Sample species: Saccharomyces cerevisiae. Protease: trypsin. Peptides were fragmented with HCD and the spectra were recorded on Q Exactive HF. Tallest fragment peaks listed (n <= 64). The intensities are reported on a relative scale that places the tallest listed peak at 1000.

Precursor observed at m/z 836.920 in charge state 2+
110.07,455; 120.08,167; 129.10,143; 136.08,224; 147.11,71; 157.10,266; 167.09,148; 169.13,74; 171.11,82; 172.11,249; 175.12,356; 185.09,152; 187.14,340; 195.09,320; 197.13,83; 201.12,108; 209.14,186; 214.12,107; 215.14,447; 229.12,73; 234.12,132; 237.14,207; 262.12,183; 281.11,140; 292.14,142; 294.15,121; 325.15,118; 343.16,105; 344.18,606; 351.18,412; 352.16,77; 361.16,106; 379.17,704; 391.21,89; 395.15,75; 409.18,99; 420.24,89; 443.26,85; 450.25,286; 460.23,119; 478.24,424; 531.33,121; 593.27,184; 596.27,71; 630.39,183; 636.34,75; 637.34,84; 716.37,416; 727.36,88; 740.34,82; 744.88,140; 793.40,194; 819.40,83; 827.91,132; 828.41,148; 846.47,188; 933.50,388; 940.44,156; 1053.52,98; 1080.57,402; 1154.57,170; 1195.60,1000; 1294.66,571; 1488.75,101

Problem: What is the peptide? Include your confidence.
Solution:
#1 SPGHVDFSSEVTAALR - 99%

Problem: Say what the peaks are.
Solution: 175.12 y1 | 531.33 y5 | 630.39 y6 | 846.47 y8 | 933.50 y9 | 1080.57 y10 | 1195.60 y11 | 1294.66 y12 | 716.37 y13++ | 1488.75 y14 | 744.88 y14++ | 793.40 y15++ | 185.09 b2 | 379.17 b4 | 478.24 b5 | 593.27 b6 | 740.34 b7 | 460.23 b5-H2O | 157.10 a2 | 214.12 a3 | 351.18 a4 | 450.25 a5 | 827.91 parent-H2O++ | 828.41 parent-NH3++ | 167.09 internal GH-CO | 195.09 internal GH | 201.12 internal VT | 209.14 internal HV-CO | 229.12 internal EV | 237.14 internal HV | 292.14 internal PGH | 294.15 internal GHV | 352.16 internal HVD | 391.21 internal PGHV | 409.18 internal GHVD | 110.07 H immonium | 120.08 F immonium

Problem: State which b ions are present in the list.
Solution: b2, b4, b5, b6 and b7.